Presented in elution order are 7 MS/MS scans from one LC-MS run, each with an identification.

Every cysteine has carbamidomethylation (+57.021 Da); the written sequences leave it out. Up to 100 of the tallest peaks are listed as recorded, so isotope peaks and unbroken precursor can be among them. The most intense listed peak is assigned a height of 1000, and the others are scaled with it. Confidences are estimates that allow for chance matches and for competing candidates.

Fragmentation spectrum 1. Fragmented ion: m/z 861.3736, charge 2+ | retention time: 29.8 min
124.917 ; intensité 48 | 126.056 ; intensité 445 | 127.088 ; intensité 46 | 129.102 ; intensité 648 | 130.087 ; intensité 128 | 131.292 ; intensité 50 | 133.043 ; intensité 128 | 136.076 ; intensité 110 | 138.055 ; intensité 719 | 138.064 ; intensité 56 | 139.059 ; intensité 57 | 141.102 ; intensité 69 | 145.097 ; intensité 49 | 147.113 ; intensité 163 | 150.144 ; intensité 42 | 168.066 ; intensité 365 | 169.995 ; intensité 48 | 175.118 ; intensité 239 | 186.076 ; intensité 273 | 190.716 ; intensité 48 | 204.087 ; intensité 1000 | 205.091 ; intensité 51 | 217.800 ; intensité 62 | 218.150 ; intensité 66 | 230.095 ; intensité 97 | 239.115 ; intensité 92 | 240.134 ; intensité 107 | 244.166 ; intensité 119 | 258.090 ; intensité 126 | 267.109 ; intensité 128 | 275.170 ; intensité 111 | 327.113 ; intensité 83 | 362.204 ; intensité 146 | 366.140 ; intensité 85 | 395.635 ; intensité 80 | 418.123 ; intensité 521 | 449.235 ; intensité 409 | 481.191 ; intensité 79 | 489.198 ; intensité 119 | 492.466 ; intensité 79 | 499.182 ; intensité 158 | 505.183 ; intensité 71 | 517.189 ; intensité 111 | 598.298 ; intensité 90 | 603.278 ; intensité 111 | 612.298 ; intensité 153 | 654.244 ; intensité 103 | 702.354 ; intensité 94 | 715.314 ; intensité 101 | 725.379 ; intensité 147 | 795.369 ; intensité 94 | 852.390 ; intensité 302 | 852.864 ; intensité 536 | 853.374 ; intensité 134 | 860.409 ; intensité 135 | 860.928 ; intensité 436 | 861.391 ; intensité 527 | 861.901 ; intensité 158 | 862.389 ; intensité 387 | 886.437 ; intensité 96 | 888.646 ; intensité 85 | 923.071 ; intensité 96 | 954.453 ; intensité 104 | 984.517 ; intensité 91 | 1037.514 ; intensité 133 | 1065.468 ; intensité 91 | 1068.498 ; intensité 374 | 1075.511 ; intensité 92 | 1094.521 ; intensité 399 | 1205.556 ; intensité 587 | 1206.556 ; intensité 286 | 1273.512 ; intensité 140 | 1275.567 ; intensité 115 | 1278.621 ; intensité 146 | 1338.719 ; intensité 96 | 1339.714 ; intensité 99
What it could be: {"CPCVHNNDLYSSGAK": 0.99}
Error: +1.7 ppm
From protein: Mucin-2 (MUC2, Q02817)
Location: 820-834
Taxon: Homo sapiens
Peak annotations:
147.113: y1
218.150: y2
275.170: y3
362.204: y4
449.235: y5
612.298: y6
725.379: y7
954.453: y9
1068.498: y10
1205.556: y11
603.278: y11++
258.090: b2
418.123: b3
517.189: b4
654.244: b5
499.182: b8++
1273.512: b10
129.102: y1-H2O
130.087: y1-NH3
133.043: a1
230.095: a2
489.198: a4
852.864: p-NH3++
136.076: Imm-Y
1206.556: y11 iso1

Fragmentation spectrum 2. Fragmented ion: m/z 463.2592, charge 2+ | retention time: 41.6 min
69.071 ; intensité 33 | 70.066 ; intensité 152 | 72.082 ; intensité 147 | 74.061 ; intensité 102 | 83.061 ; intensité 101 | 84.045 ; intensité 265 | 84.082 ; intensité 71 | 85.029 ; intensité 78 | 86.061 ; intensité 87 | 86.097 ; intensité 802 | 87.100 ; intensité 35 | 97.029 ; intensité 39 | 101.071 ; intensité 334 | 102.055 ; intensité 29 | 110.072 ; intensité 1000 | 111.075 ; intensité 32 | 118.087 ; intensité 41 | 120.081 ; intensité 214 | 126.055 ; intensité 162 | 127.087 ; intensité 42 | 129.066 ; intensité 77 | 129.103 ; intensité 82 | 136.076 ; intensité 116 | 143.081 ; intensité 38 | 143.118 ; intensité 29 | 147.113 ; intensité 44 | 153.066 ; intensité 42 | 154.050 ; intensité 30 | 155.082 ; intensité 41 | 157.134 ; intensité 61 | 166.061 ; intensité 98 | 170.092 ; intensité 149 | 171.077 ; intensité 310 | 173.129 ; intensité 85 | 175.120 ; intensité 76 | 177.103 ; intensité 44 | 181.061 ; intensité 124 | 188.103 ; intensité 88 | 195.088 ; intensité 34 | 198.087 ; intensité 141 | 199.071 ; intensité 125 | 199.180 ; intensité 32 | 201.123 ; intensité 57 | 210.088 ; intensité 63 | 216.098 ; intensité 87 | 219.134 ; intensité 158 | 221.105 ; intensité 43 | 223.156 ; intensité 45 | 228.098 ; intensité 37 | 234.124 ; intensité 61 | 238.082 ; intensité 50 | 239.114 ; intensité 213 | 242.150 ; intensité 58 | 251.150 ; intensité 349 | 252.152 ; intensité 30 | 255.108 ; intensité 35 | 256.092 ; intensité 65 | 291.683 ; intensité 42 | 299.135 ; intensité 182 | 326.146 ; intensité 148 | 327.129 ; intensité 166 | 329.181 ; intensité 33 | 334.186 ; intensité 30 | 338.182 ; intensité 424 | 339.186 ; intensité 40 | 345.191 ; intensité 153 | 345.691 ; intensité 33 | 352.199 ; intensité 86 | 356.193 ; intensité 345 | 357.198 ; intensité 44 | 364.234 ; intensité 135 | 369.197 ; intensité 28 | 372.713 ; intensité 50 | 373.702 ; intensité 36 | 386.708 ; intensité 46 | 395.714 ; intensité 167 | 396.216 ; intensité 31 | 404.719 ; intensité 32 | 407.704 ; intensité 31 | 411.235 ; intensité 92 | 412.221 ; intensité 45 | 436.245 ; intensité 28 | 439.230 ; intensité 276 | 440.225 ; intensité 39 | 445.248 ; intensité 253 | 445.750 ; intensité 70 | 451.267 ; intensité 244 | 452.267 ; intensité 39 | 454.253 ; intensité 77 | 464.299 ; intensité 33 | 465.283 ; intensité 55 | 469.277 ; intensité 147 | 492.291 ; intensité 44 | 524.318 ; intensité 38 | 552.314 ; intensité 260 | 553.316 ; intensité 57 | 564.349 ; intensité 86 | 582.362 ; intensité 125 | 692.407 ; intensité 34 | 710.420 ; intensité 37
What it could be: {"QSGAIIHTV": 0.99}
Error: +1.0 ppm
From protein: Calcium-activated chloride channel regulator 1 (CLCA1, A8K7I4)
Location: 427-435
Taxon: Homo sapiens
Peak annotations:
118.087: y1
219.134: y2
356.193: y3
469.277: y4
582.362: y5
291.683: y5++
710.420: y7
216.098: b2
404.719: b8++
201.123: y2-H2O
338.182: y3-H2O
451.267: y4-H2O
564.349: y5-H2O
692.407: y7-H2O
198.087: b2-H2O
199.071: b2-NH3
255.108: b3-H2O
256.092: b3-NH3
326.146: b4-H2O
327.129: b4-NH3
439.230: b5-H2O
552.314: b6-H2O
345.191: b7-H2O++
395.714: b8-H2O++
101.071: a1
188.103: a2
454.253: p-H2O++
129.066: internal GA
221.105: internal HT-H2O
223.156: internal IH-CO
239.114: internal HT
242.150: internal GAI
251.150: internal IH
329.181: internal SGAI
334.186: internal IHT-H2O
352.199: internal IHT
364.234: internal IIH
465.283: internal IIHT
72.082: Imm-V
74.061: Imm-T
84.045: Imm-Q-NH3
86.097: Imm-L/I
110.072: Imm-H
87.100: Imm-L/I iso1
111.075: Imm-H iso1
252.152: internal IH iso1
339.186: y3-H2O iso1
345.691: b7-H2O++ iso1
357.198: y3 iso1
396.216: b8-H2O++ iso1
452.267: y4-H2O iso1
553.316: b6-H2O iso1

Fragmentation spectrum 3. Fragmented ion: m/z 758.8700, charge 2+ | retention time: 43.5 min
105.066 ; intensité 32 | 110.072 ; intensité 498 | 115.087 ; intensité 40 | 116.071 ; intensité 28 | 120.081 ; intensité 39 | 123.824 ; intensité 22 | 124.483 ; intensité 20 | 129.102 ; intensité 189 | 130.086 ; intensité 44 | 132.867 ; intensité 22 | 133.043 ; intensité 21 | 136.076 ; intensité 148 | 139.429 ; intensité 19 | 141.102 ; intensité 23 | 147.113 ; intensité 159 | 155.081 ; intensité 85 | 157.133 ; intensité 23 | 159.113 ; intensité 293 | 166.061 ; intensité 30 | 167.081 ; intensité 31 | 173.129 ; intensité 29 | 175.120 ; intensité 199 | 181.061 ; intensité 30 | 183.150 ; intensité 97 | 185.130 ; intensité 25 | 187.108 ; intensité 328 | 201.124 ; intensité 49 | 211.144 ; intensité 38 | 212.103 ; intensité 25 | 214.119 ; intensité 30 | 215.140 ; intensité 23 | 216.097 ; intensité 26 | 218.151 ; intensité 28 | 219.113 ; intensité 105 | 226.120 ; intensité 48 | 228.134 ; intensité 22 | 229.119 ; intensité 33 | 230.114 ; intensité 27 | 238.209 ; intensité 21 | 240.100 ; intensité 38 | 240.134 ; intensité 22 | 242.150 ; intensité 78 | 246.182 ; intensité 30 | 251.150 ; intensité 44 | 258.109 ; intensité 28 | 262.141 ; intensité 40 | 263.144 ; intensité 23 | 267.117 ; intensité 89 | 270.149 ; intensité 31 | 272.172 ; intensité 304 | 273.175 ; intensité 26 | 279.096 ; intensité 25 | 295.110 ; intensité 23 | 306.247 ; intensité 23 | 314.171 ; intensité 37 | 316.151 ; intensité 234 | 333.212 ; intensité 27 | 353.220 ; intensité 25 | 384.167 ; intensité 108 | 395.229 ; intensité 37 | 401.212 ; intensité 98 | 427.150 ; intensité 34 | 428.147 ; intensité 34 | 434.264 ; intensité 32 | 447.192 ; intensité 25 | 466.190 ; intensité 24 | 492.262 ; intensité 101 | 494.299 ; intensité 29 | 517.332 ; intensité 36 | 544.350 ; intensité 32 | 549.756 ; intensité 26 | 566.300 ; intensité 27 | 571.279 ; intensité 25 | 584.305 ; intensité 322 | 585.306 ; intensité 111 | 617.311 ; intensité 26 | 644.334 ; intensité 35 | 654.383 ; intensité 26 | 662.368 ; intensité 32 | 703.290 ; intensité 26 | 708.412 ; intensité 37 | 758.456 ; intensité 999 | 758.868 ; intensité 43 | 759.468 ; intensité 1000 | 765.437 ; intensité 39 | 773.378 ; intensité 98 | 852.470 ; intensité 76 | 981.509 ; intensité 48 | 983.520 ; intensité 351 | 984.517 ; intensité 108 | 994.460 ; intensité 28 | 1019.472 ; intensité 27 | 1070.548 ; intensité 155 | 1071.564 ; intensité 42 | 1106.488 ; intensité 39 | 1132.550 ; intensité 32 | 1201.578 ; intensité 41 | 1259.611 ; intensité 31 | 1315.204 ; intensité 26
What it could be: {"SVEMSPIEKDEPR": 0.99}
Error: +1.0 ppm
From protein: Fibronectin type-III domain-containing protein 3A (FNDC3A, Q9Y2H6)
Location: 698-710
Taxon: Homo sapiens
Peak annotations:
175.120: y1
272.172: y2
401.212: y3
644.334: y5
773.378: y6
983.520: y8
492.262: y8++
1070.548: y9
1201.578: y10
187.108: b2
316.151: b3
447.192: b4
549.756: b10-H2O++
159.113: a2
758.868: p++
273.175: y2 iso1
984.517: y8 iso1

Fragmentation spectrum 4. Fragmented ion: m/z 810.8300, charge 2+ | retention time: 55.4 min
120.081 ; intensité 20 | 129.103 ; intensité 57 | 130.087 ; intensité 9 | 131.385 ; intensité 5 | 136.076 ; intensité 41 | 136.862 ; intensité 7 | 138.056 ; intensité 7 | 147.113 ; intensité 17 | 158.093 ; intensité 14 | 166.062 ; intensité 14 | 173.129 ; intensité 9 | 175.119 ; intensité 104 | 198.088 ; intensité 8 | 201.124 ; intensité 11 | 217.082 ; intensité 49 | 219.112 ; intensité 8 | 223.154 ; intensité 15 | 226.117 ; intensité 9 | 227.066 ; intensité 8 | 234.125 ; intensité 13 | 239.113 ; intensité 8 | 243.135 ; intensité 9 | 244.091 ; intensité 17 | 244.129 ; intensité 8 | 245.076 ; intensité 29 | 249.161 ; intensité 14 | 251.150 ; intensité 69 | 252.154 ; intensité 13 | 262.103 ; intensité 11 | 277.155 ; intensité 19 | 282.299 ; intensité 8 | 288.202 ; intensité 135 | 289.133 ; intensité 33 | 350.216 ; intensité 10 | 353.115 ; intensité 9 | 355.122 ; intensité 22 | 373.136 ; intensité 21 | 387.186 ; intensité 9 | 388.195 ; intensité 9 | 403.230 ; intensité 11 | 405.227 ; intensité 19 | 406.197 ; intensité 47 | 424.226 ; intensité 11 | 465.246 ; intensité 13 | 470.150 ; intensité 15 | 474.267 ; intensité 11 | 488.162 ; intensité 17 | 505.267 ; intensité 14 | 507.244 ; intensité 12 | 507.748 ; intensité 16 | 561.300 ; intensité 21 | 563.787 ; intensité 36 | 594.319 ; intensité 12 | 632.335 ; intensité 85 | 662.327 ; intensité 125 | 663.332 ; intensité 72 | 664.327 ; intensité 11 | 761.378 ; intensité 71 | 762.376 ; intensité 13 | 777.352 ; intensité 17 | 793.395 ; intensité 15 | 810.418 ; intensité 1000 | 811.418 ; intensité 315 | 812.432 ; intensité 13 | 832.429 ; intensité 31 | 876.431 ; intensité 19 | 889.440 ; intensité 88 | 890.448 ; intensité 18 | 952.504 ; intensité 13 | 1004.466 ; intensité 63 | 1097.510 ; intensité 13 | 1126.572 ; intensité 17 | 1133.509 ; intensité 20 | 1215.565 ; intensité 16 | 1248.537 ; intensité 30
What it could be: {"DEQDEN(deam)GAEASADLR": 0.90}
Error: -5.7 ppm
From protein: Moesin (MSN, P26038)
Location: 481-495
Taxon: Homo sapiens
Peak annotations:
175.119: y1
288.202: y2
403.230: y3
474.267: y4
561.300: y5
632.335: y6
761.378: y7
889.440: y9
1004.466: y10
1133.509: y11
1248.537: y12
245.076: b2
373.136: b3
488.162: b4
158.093: y1-NH3
227.066: b2-H2O
355.122: b3-H2O
470.150: b4-H2O
217.082: a2
244.091: internal QD
387.186: internal SADL
762.376: y7 iso1
890.448: y9 iso1

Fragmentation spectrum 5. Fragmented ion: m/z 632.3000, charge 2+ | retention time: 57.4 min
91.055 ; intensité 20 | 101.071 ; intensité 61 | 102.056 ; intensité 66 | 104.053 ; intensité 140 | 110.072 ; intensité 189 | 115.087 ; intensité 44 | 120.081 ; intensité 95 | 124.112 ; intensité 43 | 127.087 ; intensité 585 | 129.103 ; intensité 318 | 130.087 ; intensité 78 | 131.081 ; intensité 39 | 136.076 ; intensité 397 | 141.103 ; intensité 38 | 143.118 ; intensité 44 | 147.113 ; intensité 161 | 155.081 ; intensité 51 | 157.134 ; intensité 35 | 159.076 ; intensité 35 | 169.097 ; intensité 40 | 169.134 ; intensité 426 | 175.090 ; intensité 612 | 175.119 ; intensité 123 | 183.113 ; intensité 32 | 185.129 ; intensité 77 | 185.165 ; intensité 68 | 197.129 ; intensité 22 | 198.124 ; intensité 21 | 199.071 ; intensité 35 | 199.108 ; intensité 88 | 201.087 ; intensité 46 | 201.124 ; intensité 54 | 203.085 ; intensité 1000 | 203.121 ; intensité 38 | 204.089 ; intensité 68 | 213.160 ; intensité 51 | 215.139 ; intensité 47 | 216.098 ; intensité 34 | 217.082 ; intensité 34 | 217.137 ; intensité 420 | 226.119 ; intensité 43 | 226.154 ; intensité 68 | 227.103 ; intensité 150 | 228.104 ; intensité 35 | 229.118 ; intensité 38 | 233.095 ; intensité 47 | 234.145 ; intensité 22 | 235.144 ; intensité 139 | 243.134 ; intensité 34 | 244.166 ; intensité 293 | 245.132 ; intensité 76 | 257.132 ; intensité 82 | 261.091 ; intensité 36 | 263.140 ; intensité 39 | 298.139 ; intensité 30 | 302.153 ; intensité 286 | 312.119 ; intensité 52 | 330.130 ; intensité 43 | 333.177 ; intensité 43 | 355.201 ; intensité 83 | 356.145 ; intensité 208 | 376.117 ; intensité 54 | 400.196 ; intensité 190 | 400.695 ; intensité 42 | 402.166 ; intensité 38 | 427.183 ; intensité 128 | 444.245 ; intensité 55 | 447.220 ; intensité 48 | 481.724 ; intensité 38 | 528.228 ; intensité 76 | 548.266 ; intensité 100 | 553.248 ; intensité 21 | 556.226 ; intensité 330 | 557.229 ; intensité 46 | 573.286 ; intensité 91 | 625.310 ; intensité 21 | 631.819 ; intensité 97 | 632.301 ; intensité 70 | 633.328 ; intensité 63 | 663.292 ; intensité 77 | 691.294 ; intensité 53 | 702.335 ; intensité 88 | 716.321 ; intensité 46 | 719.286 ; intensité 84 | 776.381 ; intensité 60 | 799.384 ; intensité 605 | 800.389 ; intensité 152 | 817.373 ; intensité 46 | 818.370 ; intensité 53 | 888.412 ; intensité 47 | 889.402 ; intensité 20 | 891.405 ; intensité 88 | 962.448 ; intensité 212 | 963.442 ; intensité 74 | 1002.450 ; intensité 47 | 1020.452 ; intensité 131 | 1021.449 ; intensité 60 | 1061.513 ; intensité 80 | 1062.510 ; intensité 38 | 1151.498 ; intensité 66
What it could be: {"AMVYPEEAEPK": 0.99}
Error: +0.1 ppm
From protein: DNA damage-binding protein 1 (DDB1, Q16531)
Location: 834-844
Taxon: Homo sapiens
Peak annotations:
147.113: y1
244.166: y2
444.245: y4
573.286: y5
702.335: y6
799.384: y7
400.196: y7++
962.448: y8
481.724: y8++
1061.513: y9
203.085: b2
302.153: b3
129.103: y1-H2O
130.087: y1-NH3
226.154: y2-H2O
355.201: y3-H2O
175.090: a2
632.301: p++
199.108: internal PE-CO
201.087: internal EA
227.103: internal PE
235.144: internal VY-CO
263.140: internal VY
298.139: internal AEP
312.119: internal EEA-H2O
330.130: internal EEA
356.145: internal PEE
427.183: internal PEEA
556.226: internal PEEAE
102.056: Imm-E
104.053: Imm-M
136.076: Imm-Y
204.089: b2 iso1
228.104: internal PE iso1
400.695: y7++ iso1
557.229: internal PEEAE iso1
800.389: y7 iso1
1062.510: y9 iso1

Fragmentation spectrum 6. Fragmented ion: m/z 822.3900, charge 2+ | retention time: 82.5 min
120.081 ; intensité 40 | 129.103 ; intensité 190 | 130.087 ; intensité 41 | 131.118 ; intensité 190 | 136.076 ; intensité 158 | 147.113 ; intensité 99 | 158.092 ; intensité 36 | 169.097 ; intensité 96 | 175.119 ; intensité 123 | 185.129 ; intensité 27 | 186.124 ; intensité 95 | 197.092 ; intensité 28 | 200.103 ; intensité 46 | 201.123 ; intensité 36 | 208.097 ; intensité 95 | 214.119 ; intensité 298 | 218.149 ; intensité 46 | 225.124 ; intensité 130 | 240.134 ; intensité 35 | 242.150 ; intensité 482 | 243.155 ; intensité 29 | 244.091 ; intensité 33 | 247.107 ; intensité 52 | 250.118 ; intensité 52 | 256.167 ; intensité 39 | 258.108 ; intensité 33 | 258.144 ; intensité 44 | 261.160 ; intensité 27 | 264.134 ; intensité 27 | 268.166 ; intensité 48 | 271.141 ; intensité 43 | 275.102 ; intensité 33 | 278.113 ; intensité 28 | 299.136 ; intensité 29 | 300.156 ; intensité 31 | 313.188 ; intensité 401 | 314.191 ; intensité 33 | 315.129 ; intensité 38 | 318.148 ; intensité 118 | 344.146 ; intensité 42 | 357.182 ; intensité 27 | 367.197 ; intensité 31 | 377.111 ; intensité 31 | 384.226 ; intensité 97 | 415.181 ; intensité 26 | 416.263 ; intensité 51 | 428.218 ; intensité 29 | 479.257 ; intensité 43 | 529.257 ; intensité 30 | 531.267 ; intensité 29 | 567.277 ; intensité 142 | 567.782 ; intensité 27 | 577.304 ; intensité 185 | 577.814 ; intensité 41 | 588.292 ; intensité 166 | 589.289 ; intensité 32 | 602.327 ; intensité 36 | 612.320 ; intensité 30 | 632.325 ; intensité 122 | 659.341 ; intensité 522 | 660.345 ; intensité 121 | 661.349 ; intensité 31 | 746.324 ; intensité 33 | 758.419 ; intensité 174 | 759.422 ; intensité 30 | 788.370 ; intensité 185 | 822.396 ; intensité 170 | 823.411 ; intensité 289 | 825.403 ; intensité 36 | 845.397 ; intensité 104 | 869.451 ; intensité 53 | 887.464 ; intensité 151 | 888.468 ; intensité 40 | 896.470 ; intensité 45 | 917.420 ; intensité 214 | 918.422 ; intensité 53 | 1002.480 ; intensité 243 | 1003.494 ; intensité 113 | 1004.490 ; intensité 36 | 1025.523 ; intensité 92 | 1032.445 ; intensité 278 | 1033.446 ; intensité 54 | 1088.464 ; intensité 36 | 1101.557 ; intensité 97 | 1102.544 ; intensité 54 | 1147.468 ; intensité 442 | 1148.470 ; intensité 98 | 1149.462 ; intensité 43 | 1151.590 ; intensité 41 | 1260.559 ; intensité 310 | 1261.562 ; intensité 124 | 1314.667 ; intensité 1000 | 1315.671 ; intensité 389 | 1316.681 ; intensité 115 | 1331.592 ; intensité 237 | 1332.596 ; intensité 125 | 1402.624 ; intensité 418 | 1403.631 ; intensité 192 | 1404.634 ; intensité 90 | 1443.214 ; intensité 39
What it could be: {"LQAALDDEEAGGRPAM": 0.99}
Error: +2.0 ppm
From protein: Heterogeneous nuclear ribonucleoprotein U (HNRNPU, Q00839)
Location: 38-53
Taxon: Homo sapiens
Peak annotations:
318.148: y3
531.267: y5
588.292: y6
659.341: y7
788.370: y8
917.420: y9
1032.445: y10
1147.468: y11
1260.559: y12
1331.592: y13
1402.624: y14
242.150: b2
313.188: b3
384.226: b4
225.124: b2-NH3
367.197: b4-NH3
169.097: internal PA
185.129: internal AL
200.103: internal QA
256.167: internal AAL
258.108: internal EAG
271.141: internal QAA
300.156: internal ALD
315.129: internal EAGG
344.146: internal LDD
415.181: internal ALDD
243.155: b2 iso1
314.191: b3 iso1
660.345: y7 iso1
661.349: y7 iso2
918.422: y9 iso1
1033.446: y10 iso1
1148.470: y11 iso1
1261.562: y12 iso1
1332.596: y13 iso1
1403.631: y14 iso1
1404.634: y14 iso2

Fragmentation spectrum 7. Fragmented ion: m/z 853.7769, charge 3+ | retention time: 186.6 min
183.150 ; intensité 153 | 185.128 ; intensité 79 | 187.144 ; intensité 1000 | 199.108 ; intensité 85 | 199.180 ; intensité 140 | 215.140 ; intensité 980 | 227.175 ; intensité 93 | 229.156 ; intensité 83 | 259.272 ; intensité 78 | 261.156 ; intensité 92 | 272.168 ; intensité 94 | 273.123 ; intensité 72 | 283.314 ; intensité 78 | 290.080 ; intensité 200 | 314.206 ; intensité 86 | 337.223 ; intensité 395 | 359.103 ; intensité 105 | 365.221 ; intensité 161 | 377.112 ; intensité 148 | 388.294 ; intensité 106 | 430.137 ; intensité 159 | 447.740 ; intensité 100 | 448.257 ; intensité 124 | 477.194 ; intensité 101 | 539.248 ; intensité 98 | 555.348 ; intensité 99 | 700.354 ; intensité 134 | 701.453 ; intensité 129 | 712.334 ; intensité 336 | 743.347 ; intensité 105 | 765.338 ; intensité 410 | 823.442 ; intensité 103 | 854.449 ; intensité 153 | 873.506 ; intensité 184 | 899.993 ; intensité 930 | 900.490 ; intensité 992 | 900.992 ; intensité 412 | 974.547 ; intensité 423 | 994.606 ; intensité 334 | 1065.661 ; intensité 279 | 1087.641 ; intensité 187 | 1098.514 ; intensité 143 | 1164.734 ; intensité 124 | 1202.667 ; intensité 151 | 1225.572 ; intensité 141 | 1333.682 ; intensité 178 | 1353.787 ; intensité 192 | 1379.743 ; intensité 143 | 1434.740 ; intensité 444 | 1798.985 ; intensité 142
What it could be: {"TLVCESAPGPITMDLTGDLEALKK": 0.90}
Error: +4.6 ppm
From protein: Rho GDP-dissociation inhibitor 2 (ARHGDIB, P52566)
Location: 73-96
Taxon: Homo sapiens
Peak annotations:
388.294: y3
701.453: y6
873.506: y8
974.547: y9
1087.641: y10
1202.667: y11
1333.682: y12
1434.740: y13
1798.985: y17
899.993: y17++
215.140: b2
314.206: b3
743.347: b7-H2O
187.144: a2
185.128: internal AL
290.080: internal CE
359.103: internal CES-H2O
365.221: internal PGPI
377.112: internal CES
900.490: y17++ iso1
900.992: y17++ iso2

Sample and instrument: Species of origin: Homo sapiens. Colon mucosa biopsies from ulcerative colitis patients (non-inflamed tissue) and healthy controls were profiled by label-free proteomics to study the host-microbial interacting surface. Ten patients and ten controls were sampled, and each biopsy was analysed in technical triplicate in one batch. Sample details: material: colon mucosa biopsy (sigmoid); clinical group: ulcerative colitis (non-inflamed tissue); method: nanoLC C18, Q Exactive Plus, positive DDA, label-free. Fragmentation used: HCD.